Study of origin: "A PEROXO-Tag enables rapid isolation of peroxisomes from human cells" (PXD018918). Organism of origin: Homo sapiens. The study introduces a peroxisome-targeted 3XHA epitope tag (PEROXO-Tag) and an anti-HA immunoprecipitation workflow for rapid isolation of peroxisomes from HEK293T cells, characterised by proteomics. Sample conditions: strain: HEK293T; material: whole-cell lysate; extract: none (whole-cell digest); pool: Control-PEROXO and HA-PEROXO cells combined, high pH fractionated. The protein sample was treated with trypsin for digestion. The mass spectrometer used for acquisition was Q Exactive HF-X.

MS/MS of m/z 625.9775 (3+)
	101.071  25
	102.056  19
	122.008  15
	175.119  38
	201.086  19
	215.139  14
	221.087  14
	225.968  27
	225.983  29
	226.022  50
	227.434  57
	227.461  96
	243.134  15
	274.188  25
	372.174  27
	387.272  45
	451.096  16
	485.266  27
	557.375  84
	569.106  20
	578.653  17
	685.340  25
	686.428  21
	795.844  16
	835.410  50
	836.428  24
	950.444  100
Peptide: EELIAELQDC[Methylthio]EGLIVR (confidence 0.99)
PTMs: methylthio (MMTS) blocking on C10; Molecular formula: C79H134N20O28S2; Precursor error: -0.6 ppm; Matched intensity: 60%; Protein match: D-3-phosphoglycerate dehydrogenase (PHGDH, O43175); Species: Homo sapiens; Measured neutral mass: 1874.911 Da; Order not shown by the fragments: E1-L3, A5-E6, L7-Q8, G12-L13
Fragment annotation:
m/z 175.119: y1
m/z 274.188: y2
m/z 387.272: y3
m/z 557.375: y5
m/z 686.428: y6
m/z 835.410: y7
m/z 950.444: y8
m/z 372.174: b3
m/z 485.266: b4
m/z 685.340: b6
m/z 102.056: a1
m/z 201.086: internal AE
m/z 215.139: internal EL-28
m/z 243.134: internal EL
m/z 451.096: internal DC[Methylthio]EG
m/z 101.071: imm(Q)